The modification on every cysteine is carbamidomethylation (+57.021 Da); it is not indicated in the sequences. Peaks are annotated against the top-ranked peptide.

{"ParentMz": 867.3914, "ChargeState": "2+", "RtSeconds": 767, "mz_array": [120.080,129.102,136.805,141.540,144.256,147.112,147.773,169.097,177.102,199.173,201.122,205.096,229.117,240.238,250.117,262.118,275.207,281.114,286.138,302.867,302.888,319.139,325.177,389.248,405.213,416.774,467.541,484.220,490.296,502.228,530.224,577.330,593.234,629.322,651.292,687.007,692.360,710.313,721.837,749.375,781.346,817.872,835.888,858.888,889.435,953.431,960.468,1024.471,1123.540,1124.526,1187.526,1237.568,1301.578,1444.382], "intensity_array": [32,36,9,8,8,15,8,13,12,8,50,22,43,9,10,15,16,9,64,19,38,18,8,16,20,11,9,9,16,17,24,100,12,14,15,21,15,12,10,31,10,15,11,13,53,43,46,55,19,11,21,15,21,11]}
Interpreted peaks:
y1	147.112
y2	275.207
y3	389.248
y4	490.296
y5	577.330
y6	692.360
y7	749.375
y9	953.431
y10	1024.471
y11	1187.526
y12	1301.578
y12(2+)	651.292
b2	229.117
b3	286.138
b6	710.313
b7	781.346
y1-H2O	129.102
y9-CH4SO	889.435
y10-CH4SO	960.468
y11-CH4SO	1123.540
y12-CH4SO	1237.568
b5-NH3	530.224
a2	201.122
internal GF-CO	177.102
internal GF	205.096
internal FN	262.118
internal GFN	319.139
Imm-F	120.080
First choice: VEGFNYAGM[Oxidation]GN[Deamidated]STNKK (prob. 0.99)
Modified residues: oxidation on M9 and deamidation on N11 | Elemental formula: C73H112N20O27S | Precursor error: -2.5 ppm | Backbone bonds with an ion: 13 of 15 | Protein: ATP-dependent RNA helicase A (Dhx9, O70133) | Protein positions: 40-55 | Residues whose order the peaks leave open: V1-E2, G8-M9

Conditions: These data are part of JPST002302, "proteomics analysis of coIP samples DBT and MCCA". The sample was prepared from Mus musculus. Sample conditions: genotype: wild type; treatment: anti-MCCA antibody pull-down. Proteins were cut into peptides with trypsin. Acquisition: HCD on Q Exactive.